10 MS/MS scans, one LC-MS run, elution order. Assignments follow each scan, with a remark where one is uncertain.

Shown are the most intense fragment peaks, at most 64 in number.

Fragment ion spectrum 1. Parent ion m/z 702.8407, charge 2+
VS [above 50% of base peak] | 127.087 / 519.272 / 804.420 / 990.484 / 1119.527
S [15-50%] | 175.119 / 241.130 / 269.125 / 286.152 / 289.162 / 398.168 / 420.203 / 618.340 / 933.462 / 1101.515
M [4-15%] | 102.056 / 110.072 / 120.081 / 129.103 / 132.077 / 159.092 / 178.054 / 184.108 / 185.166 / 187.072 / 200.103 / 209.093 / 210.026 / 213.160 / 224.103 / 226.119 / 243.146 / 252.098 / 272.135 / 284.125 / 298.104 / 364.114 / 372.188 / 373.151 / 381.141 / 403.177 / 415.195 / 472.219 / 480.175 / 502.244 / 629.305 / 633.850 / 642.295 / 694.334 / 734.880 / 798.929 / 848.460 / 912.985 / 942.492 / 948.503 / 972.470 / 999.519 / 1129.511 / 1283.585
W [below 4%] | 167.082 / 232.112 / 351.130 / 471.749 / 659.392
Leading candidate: NK(carb)EGEWVVMNR
Match confidence: probable, 90%
Alternative assignments: none found
Bond coverage: 9 of 10
Interpreted peaks:
102.06  imm(E)
159.09  imm(W)
175.12  y1
187.07  int EG
269.13  b2-NH3
272.14  y2-NH3
286.15  b2
289.16  y2
373.15  int GEW
398.17  b3-NH3
403.18  y3-NH3
415.20  b3
420.20  y3
472.22  b4
502.24  y4-NH3
519.27  y4
618.34  y5
804.42  y6
933.46  y7
972.47  y8-H2O
990.48  y8
1101.52  y9-H2O
1119.53  y9

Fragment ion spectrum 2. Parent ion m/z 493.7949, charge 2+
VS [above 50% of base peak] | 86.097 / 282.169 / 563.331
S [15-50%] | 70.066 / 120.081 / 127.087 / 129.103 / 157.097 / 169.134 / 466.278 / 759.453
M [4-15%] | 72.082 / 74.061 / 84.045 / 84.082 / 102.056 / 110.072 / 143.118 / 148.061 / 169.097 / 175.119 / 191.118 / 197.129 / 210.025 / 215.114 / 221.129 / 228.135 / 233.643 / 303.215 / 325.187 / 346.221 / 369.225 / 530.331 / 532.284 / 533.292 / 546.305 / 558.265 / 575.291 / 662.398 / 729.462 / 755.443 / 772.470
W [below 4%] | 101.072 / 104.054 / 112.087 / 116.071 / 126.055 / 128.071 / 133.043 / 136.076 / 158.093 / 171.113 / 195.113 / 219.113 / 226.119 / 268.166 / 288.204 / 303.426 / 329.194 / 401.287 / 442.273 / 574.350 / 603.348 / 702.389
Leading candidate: (carb)-LAPVPPPPR
Match confidence: probable, 90%
Alternative assignments: none found
Bond coverage: 7 of 8
Interpreted peaks:
70.07  imm(P)
72.08  imm(V)
86.10  imm(L/I)
112.09  imm(R-NH3)
129.10  a1
157.10  b1
158.09  y1-NH3
169.10  int AP
169.13  int PV-CO
175.12  y1
195.11  int PP
197.13  int PV
228.14  b2
233.64  y4++
268.17  int APV
282.17  y5++
325.19  b3
369.23  y3
466.28  y4
546.31  y5-NH3
563.33  y5
662.40  y6
759.45  y7

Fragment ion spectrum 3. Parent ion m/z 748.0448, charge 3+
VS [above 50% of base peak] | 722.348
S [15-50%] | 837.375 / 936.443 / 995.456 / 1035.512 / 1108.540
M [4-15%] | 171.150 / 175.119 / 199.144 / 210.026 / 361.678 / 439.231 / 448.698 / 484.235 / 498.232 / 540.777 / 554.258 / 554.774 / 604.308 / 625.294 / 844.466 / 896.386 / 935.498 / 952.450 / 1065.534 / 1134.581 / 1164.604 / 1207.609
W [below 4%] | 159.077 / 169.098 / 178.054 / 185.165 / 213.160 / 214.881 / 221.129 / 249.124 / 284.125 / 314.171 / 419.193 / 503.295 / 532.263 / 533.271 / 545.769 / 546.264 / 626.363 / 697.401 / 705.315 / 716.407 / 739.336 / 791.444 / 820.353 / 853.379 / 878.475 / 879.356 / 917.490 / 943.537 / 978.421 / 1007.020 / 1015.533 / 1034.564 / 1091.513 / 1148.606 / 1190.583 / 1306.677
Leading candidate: SAAK(carb)NHEDVLVVVDPADYTR
Match confidence: probable, 90%
Alternative assignments: none found
Bond coverage: 12 of 19
Interpreted peaks:
159.08  b2
169.10  int PA
171.15  int VV-CO
175.12  y1
185.17  int VL-CO
199.14  int VV
213.16  int VL
249.12  b5-H2O++
284.13  int DPA
314.17  int VVD
361.68  y6++
419.19  y7++
439.23  y3
448.70  b8++
498.23  b9++
545.77  b10-H2O++
546.26  b10-NH3++
554.26  y4
554.77  b10++
604.31  b11++
625.29  y5
705.32  y6-NH3
722.35  y6
820.35  y7-NH3
837.38  y7
879.36  b8-NH3
896.39  b8
936.44  y8
978.42  b9-NH3
995.46  b9
1035.51  y9
1091.51  b10-NH3
1108.54  b10
1134.58  y10
1190.58  b11-NH3
1207.61  b11
1306.68  b12

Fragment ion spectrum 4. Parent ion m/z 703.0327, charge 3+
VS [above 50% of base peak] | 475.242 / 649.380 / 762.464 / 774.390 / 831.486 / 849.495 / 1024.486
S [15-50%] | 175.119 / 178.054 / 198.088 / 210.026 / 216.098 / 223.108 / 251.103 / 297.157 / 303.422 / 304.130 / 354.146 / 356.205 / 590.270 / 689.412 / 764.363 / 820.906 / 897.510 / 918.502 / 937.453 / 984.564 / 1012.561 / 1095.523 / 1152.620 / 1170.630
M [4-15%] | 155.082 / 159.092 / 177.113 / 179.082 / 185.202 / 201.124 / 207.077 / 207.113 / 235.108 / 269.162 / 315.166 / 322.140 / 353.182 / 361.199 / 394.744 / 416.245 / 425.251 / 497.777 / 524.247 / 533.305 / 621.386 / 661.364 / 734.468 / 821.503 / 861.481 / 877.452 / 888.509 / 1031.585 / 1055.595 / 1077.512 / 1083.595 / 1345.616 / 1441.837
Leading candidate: (carb)-VGRPPVLSYASYALDNWR
Match confidence: likely, 80%
Alternative assignments: something unlisted - unlikely, 20%
Interpreted peaks:
159.09  imm(W)
175.12  y1
201.12  int LS
207.11  int YA-CO
223.11  int SY-CO
235.11  int YA
251.10  int SY
304.13  int SYA-H2O
322.14  int SYA
356.21  b3
361.20  y2
416.25  b8-H2O++
425.25  b8++
475.24  y3
497.78  b9-H2O++
590.27  y4
621.39  a6
649.38  b6
734.47  a7
762.46  b7
774.39  y6
821.50  a8
831.49  b8-H2O
849.50  b8
937.45  y7
984.56  a9
1012.56  b9
1024.49  y8
1055.60  a10
1077.51  y9-H2O
1083.60  b10
1095.52  y9
1152.62  b11-H2O
1170.63  b11
1345.62  y11

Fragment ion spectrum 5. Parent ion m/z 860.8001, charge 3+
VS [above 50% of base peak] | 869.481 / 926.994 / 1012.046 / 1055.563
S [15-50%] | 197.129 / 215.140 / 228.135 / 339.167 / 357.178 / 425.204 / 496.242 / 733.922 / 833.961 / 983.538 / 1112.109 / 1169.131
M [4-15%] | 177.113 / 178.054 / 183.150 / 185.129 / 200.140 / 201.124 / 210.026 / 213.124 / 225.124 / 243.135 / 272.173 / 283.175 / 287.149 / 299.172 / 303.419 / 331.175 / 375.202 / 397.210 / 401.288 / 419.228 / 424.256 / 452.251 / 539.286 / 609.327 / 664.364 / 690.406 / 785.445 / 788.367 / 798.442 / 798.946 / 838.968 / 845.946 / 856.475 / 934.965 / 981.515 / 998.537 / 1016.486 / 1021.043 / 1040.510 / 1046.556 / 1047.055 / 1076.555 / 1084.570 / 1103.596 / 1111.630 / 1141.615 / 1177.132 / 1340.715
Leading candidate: ELNLSGIDAAESPVSPERLAELLR as its M+1 isotope
Match confidence: confident, 99%
Alternative assignments: none found
Bond coverage: 12 of 23
Interpreted peaks:
185.13  int LA
197.13  int PV
200.14  int LN-CO
201.12  int LS
215.14  a2
225.12  b2-H2O
228.14  int LN
243.14  b2
339.17  b3-H2O
357.18  b3
401.29  y3
452.25  b4-H2O
539.29  b5-H2O
690.41  y12++
733.92  y13++
798.44  y14++
798.95  y14++ isotope
833.96  y15++
869.48  y16++
926.99  y17++
983.54  y18++
1012.05  y19++
1046.56  y20-H2O++
1047.06  y20-NH3++
1055.56  y20++
1103.60  y21-NH3++
1112.11  y21++
1169.13  y22++

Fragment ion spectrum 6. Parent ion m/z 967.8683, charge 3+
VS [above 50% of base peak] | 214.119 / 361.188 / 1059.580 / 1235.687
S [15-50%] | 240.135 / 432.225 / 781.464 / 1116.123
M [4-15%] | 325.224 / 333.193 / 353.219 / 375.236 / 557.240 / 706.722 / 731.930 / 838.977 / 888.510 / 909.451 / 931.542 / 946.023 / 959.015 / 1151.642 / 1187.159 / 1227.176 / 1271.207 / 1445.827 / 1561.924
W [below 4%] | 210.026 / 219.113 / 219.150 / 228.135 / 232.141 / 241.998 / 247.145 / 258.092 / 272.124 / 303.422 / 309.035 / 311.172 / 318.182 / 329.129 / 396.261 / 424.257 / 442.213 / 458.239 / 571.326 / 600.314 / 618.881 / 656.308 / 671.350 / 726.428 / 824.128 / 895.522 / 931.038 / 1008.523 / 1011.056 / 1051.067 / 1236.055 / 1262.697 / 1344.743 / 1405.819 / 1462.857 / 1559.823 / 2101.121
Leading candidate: (carb)-AVFAPAALPC(cam)ALDVPELIQRPINVAGR
Match confidence: probable, 85%
Alternative assignments: something unlisted - unlikely, 15%
Bond coverage: 16 of 26
Interpreted peaks:
214.12  b2
219.11  int FA
219.15  int VF-CO
228.14  int IN
232.14  y2
240.14  int APA
247.15  int VF
258.09  int PC(cam)
311.17  int APAA
318.18  int VFA
329.13  int PC(cam)A
333.19  a3
353.22  int PAAL
361.19  b3
424.26  int PINV
432.23  b4
442.21  int ALPC(cam)
557.24  int PC(cam)ALD
600.31  b6
618.88  y11++
656.31  int PC(cam)ALDV
671.35  b7
726.43  y7
731.93  y13++
781.46  y14++
838.98  y15++
895.52  y16++
931.04  y17++
931.54  y17++ isotope
1011.06  y18++
1051.07  y19-NH3++
1059.58  y19++
1116.12  y20++
1151.64  y21++
1187.16  y22++
1227.18  y23-NH3++
1235.69  y23++
1262.70  y24-NH3++
1271.21  y24++
1344.74  y25++
1445.83  y13-NH3
1462.86  y13
1561.92  y14
2101.12  y19-NH3

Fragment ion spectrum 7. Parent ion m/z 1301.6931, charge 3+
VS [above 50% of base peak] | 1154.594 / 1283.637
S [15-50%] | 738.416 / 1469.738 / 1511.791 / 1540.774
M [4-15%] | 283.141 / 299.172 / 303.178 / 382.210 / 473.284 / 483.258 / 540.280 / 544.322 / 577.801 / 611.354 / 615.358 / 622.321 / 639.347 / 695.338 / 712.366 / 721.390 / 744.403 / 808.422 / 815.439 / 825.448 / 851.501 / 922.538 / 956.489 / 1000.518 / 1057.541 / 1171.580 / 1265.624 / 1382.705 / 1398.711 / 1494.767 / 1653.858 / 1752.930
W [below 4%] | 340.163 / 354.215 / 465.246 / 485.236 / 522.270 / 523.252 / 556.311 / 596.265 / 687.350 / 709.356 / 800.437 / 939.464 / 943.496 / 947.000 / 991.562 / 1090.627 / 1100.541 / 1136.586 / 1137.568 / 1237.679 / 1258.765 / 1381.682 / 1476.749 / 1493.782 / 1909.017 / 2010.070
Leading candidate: VQALDNALMSQLNIPANVTGVVIASVEPGGQAEAAGLQR as its M+1 isotope
Match confidence: confident, 99%
Alternative assignments: none found
Bond coverage: 25 of 38
Interpreted peaks:
283.14  int PAN
299.17  b3
303.18  y2
340.16  int PGGQ
382.21  int PANV
473.28  y4
483.26  int PANVT
540.28  int PANVTG
544.32  y5
577.80  y12++
615.36  y6
695.34  b7-NH3
712.37  b7
744.40  y7
808.42  b8-NH3
815.44  y8
825.45  b8
939.46  b9-NH3
943.50  y9
956.49  b9
1000.52  y10
1057.54  y11
1136.59  y12-H2O
1137.57  y12-NH3
1154.59  y12
1171.58  b11
1265.62  y13-H2O
1283.64  y13
1381.68  b13-NH3
1382.71  y14
1398.71  b13
1469.74  y15
1493.78  b14-H2O
1494.77  b14-NH3
1511.79  b14
1540.77  y16
1653.86  y17
1752.93  y18
1909.02  y20
2010.07  y21

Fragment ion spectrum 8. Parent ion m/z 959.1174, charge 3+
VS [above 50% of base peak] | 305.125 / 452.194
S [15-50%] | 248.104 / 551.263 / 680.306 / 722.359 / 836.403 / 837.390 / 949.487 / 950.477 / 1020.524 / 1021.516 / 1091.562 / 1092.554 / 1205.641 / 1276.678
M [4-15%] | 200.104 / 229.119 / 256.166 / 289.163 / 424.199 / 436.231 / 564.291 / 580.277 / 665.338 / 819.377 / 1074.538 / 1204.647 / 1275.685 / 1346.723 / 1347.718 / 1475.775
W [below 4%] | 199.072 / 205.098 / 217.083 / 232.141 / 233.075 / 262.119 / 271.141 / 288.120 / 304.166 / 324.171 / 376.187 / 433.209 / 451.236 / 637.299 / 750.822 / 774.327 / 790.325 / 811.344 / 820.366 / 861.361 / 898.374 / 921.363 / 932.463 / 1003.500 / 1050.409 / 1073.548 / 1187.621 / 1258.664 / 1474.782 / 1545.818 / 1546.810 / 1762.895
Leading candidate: (carb)-GFGFVEMSSESEAQAAIAALNGTQFGGR
Match confidence: probable, 90%
Alternative assignments: none found
Bond coverage: 22 of 27
Interpreted peaks:
199.07  int SE-H2O
200.10  int AQ
205.10  int FG
217.08  int SE
229.12  int VE
232.14  y2
248.10  b2
256.17  int AAI
262.12  int FGG
271.14  int AQA
288.12  int SEA
289.16  y3
304.17  int GFV
305.13  b3
324.17  y6-H2O++
376.19  int FVE
424.20  a4
433.21  int GFVE
436.23  y4
451.24  int FGFV
452.19  b4
551.26  b5
564.29  y5
665.34  y6
680.31  b6
722.36  y7
811.34  b7
819.38  y8-NH3
836.40  y8
898.37  b8
932.46  y9-NH3
949.49  y9
1003.50  y10-NH3
1020.52  y10
1073.55  y11-H2O
1074.54  y11-NH3
1091.56  y11
1187.62  y12-NH3
1204.65  y12
1258.66  y13-NH3
1275.69  y13
1346.72  y14
1347.72  y14 isotope
1474.78  y15
1475.78  y15 isotope
1545.82  y16
1546.81  y16 isotope

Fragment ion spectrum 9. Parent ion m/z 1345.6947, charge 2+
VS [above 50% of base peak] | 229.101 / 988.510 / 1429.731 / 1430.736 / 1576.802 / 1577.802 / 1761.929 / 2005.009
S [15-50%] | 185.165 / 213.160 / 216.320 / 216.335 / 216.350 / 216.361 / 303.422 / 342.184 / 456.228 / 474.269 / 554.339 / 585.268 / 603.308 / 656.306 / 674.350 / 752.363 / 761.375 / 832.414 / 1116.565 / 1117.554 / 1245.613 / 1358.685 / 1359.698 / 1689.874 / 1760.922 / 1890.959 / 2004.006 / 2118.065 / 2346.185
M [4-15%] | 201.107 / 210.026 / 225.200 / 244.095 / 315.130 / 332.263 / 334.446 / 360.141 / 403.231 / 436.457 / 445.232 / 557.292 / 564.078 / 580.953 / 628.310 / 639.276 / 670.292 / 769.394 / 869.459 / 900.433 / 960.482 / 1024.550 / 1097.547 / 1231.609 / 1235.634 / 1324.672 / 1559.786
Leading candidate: VLMPMIN(deam)EAIFALEQGVASAEAIDR as its M+1 isotope
Match confidence: likely, 75%
Alternative assignments: VLMPMINEAIFALEQGVASAEAIDR as its M+2 isotope - unlikely, 15%
Interpreted peaks under the best match:
185.17  a2
201.11  int MP-CO
213.16  b2
229.10  int MP
315.13  int EQG
342.18  int LMP
360.14  int MPM
403.23  y3
474.27  y4
603.31  y5
674.35  y6
761.38  y7
832.41  y8
988.51  y10
1116.57  y11
1245.61  y12
1358.69  y13
1359.70  y13 isotope
1429.73  y14
1430.74  y14 isotope
1559.79  y15-NH3
1576.80  y15
1577.80  y15 isotope
1689.87  y16
1760.92  y17
1761.93  y17 isotope
2005.01  y19
2118.07  y20
2346.19  y22

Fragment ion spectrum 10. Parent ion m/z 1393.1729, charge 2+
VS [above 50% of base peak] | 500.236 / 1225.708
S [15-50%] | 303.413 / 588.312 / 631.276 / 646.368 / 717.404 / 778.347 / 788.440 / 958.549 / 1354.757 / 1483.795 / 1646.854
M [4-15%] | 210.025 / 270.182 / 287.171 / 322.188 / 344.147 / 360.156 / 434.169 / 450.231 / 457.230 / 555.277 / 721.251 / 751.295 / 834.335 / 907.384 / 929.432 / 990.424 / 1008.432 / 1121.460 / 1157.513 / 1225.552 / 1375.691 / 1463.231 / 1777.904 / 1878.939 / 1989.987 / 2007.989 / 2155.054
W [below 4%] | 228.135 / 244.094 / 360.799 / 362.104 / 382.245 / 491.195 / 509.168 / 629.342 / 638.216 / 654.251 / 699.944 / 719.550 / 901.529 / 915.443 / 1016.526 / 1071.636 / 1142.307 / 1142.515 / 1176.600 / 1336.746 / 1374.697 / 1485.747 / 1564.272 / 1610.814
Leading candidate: (carb)-LIDDMFETMYEEPGIGLAAPQVFR
Match confidence: probable, 90%
Alternative assignments: none found
Bond coverage: 17 of 23
Interpreted peaks:
228.14  int QV
270.18  b2
322.19  y2
344.15  int IDD
362.10  int DDM
500.24  b4
509.17  int DDMF
629.34  y5-NH3
631.28  b5
646.37  y5
717.40  y6
778.35  b6
788.44  y7
901.53  y8
907.38  b7
958.55  y9
990.42  b8-H2O
1008.43  b8
1071.64  y10
1121.46  b9-H2O
1225.71  y12
1336.75  y13-H2O
1354.76  y13
1483.80  y14
1646.85  y15
1777.90  y16
1878.94  y17
1989.99  y18-H2O
2007.99  y18
2155.05  y19

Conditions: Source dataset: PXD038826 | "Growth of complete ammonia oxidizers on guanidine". This one is from Candidatus Nitrospira inopinata. Proteomics of the comammox bacterium Nitrospira inopinata grown on guanidine or ammonium as sole substrate. The design compares protein expression between the two substrate treatments, with replicate cultures. Digestion protease: trypsin. Precursors were fragmented using HCD; instrument: Q Exactive HF.